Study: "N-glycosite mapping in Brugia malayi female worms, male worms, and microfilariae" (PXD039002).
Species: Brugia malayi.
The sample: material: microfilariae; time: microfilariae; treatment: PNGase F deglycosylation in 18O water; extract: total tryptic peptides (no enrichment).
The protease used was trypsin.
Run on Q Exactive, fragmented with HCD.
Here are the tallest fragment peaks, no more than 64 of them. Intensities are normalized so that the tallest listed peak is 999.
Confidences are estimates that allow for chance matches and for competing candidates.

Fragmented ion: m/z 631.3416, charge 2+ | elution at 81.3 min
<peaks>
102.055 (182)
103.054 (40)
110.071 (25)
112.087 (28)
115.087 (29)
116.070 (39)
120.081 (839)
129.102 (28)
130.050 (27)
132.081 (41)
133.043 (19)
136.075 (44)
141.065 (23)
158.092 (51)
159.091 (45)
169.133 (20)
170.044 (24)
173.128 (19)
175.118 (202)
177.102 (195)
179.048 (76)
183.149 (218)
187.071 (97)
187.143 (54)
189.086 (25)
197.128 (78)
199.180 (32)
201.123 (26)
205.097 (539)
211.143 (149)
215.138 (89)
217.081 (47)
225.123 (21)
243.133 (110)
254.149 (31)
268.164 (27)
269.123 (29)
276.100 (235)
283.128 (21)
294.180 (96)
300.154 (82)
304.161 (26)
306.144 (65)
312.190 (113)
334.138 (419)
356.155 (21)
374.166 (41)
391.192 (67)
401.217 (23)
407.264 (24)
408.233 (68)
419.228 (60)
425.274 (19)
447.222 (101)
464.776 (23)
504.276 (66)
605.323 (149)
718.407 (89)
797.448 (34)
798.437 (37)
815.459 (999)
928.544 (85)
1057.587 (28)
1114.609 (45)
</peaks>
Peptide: FGELPLTLSER
Reliability: almost certain, 99%
Modifications: none | Matched intensity: 86% | Protein: Bm9751 (Bm9751, A0A1I9G6X3) | Location: 20-30 | Taxon: Brugia malayi | Neutral mass: 1260.669 Da
Explained peaks: 102.06 -> imm. E | 112.09 -> imm. R-NH3 | 120.08 -> imm. F | 158.09 -> y1-NH3 | 173.13 -> int(LS-CO) | 175.12 -> y1 | 177.10 -> a2 | 183.15 -> int(LP-CO) | 187.07 -> int(GE) | 187.14 -> int(LT-CO) | 189.09 -> int(SE-CO) | 197.13 -> int(LT-H2O) | 201.12 -> int(LS) | 205.10 -> b2 | 211.14 -> int(LP) | 215.14 -> int(LT) | 217.08 -> int(SE) | 225.12 -> int(EL-H2O) | 243.13 -> int(EL) | 294.18 -> int(PLT-H2O) | 300.15 -> int(GEL) | 304.16 -> y2 | 306.14 -> a3 | 312.19 -> int(PLT) | 334.14 -> b3 | 374.17 -> y3-NH3 | 391.19 -> y3 | 408.23 -> y7++ | 419.23 -> a4 | 425.27 -> int(LPLT) | 447.22 -> b4 | 464.78 -> y8++ | 504.28 -> y4 | 605.32 -> y5 | 718.41 -> y6 | 797.45 -> y7-H2O | 798.44 -> y7-NH3 | 815.46 -> y7 | 928.54 -> y8 | 1057.59 -> y9 | 1114.61 -> y10